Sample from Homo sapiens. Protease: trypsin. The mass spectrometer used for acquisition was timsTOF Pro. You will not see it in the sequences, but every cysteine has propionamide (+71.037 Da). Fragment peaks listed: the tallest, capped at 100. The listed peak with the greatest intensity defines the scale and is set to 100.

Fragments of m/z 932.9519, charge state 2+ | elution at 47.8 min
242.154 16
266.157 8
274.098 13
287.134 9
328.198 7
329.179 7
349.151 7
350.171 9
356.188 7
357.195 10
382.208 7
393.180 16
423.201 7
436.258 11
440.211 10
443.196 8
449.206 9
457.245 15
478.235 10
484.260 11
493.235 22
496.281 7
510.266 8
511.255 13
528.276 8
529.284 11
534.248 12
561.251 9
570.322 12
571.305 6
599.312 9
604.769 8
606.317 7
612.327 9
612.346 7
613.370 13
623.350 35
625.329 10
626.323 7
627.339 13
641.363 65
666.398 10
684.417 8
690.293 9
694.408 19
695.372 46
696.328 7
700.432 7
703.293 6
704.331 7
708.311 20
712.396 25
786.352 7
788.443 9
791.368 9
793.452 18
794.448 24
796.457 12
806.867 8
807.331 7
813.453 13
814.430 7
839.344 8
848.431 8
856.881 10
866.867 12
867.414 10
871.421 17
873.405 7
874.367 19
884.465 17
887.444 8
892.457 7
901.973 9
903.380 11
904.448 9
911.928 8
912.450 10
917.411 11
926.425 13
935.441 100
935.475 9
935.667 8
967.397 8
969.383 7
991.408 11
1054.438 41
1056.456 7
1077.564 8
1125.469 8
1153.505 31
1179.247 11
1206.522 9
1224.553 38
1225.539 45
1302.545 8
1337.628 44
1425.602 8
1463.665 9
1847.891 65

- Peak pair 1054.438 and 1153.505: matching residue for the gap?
  The separation is 99.067, consistent with valine (V) at residue mass 99.068.

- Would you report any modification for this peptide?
  Modifications to report: none.

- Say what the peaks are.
  534.248	y_4
708.311	y_6
839.344	y_7
967.397	y_8
1054.438	y_9
1153.505	y_10
1224.553	y_11
1337.628	y_12
242.154	b_2
356.188	b_3
457.245	b_4
528.276	b_5
641.363	b_6
712.396	b_7
690.293	y_6-H2O
1206.522	y_11-H2O
696.328	y_13-NH3^2+
440.211	b_4-NH3
510.266	b_5-H2O
511.255	b_5-NH3
623.350	b_6-H2O
695.372	b_7-NH3
793.452	b_8-H2O
794.448	b_8-NH3
328.198	a_3
287.134	NTA internal
329.179	LNT internal

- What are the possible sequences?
  QLNTAIAVSQMSSGQCR 99%

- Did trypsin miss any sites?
  None were missed.

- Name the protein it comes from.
  Huntingtin-interacting protein 1-related protein (HIP1R, O75146), residues 196 to 212.